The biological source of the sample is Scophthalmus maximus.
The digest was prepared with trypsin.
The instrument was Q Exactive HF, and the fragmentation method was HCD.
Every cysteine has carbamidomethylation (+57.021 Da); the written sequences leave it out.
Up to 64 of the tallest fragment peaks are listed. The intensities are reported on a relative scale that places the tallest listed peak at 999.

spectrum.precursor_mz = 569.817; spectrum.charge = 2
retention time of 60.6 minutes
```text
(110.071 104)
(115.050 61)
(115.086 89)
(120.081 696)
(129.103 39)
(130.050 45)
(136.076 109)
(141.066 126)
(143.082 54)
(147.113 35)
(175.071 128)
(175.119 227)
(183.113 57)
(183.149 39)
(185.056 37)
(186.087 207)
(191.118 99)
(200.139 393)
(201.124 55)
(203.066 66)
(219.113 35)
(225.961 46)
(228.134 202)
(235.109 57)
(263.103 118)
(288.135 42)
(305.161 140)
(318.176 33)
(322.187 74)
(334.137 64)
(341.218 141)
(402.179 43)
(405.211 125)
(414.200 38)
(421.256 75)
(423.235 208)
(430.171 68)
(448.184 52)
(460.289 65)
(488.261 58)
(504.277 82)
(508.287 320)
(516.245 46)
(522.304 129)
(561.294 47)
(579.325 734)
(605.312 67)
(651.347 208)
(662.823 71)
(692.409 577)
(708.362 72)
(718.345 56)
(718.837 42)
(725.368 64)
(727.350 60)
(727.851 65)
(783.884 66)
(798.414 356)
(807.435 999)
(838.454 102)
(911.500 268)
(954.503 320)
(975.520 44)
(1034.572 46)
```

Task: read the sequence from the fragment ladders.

Precursor record: m/z 569.817 | charge 2+ | neutral mass 1137.619 Da.

Take water plus a proton (19.018) as the start and read the y series from the C-terminus:
y1 147.113: +128.095 = K
y(n) 318.176: +171.063 = a gap, perhaps G + N
y(n) 405.211: +87.035 = S
y(n) 504.277: +99.066 = V
y(n) 651.347: +147.070 = F
y(n) 798.414: +147.067 = F
y(n) 911.500: +113.086 = L/I
From the last y ion to the whole peptide (MH+): 227.13 = a gap, perhaps A + R, or L/I + N, or Q + V

We read the b series from the N-terminus, starting from a proton (1.007):
b2 228.134: +227.127 = a gap, perhaps A + R, or L/I + N, or Q + V
b3 341.218: +113.084 = L/I

Result: {227.127}LFFVS{171.063}K, incomplete where a mass is shown. Any L could be I.

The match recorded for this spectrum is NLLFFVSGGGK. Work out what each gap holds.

227.127: NL, 227.127 by calculation
171.063: GGG, 171.064 by calculation
Whole peptide: calculated 1137.618 Da, measured 1137.619.

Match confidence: 99%
Peak assignments: 120.081 [immonium F], 200.139 [a2], 798.414 [y8], 911.500 [y9], 651.347 [y7], 228.134 [b2], 341.218 [b3], 405.211 [y5], 504.277 [y6], 129.103 [y1-H2O], 147.113 [y1], 318.176 [y4]